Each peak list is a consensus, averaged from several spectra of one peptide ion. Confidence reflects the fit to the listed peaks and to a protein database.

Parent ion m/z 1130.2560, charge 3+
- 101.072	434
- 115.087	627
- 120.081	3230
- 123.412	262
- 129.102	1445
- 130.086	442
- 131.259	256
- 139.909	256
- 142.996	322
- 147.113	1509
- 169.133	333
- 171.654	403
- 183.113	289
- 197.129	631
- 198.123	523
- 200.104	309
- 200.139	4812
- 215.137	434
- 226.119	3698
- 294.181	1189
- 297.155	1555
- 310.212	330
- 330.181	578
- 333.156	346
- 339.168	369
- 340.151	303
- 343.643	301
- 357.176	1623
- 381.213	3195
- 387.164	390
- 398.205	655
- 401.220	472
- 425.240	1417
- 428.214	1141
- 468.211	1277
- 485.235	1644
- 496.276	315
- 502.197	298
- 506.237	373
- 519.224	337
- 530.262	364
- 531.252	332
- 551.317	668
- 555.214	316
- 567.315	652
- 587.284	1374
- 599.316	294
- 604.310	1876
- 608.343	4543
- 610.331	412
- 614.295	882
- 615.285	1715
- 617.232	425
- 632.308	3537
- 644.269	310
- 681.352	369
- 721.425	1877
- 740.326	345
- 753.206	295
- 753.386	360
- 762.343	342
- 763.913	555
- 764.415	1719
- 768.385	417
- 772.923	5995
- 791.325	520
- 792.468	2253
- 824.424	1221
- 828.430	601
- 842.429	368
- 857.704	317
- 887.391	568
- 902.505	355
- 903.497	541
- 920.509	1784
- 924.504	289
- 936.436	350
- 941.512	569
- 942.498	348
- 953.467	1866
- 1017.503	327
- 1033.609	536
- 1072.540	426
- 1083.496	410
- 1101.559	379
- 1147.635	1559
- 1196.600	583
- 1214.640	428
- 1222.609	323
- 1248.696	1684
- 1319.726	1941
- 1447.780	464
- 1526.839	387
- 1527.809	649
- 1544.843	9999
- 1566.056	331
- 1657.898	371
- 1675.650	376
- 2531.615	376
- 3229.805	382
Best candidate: NIEAGFPVIDAANSGQFIPQATNLQALGGISFK (99%)
Modifications: none
Molecular formula: C153H238N40O47
Matched intensity: 80%
Protein: tRNA-modifying protein YgfZ (ygfZ, P0ADE8)
Organism: Escherichia coli
What each peak is:
| m/z | ion |
|---|---|
| 1544.843 | y15 |
| 772.923 | y15^2 |
| 200.139 | a2 |
| 608.343 | y6 |
| 226.119 | int PQ |
| 632.308 | b6 |
| 120.081 | imm(F) |
| 381.213 | y3 |
| 792.468 | y8 |
| 1319.726 | y13 |
| 721.425 | y7 |
| 604.310 | a6 |
| 920.509 | y9 |
| 764.415 | y15-17^2 |
| 615.285 | b6-17 |
| 1248.696 | y12 |
| 485.235 | b5 |
| 357.176 | b3 |
| 1147.635 | y11 |
| 297.155 | int PQA |
| 147.113 | y1 |
| 129.102 | y1-18 |
| 425.240 | int PVID |
| 468.211 | b5-17 |
| 294.181 | y2 |
| 428.214 | b4 |
| 614.295 | b6-18 |
| 551.317 | y5 |
| 398.205 | int PQAT |
| 567.315 | int PVIDAA |
| 1527.809 | y15-17 |
| 197.129 | int PV |
| 828.430 | b8 |
| 941.512 | b9 |
| 763.913 | y15-18^2 |
| 903.497 | y9-17 |
| 1033.609 | y10 |
| 198.123 | int PQ-28 |
| 401.220 | int GFPV |
| 1447.780 | y14 |
| 130.086 | y1-17 |
| 101.072 | imm(Q) |
| 387.164 | int NSGQ |
| 1526.839 | y15-18 |
| 1657.898 | y16 |
| 339.168 | b3-18 |
| 902.505 | y9-18 |
| 333.156 | int GQF |
| 169.133 | int PV-28 |
| 310.212 | int PVI |
| 496.276 | int PVIDA |
| 200.104 | int QA |
| 340.151 | b3-17 |

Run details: Sample from Escherichia coli. Fragmentation technique: HCD.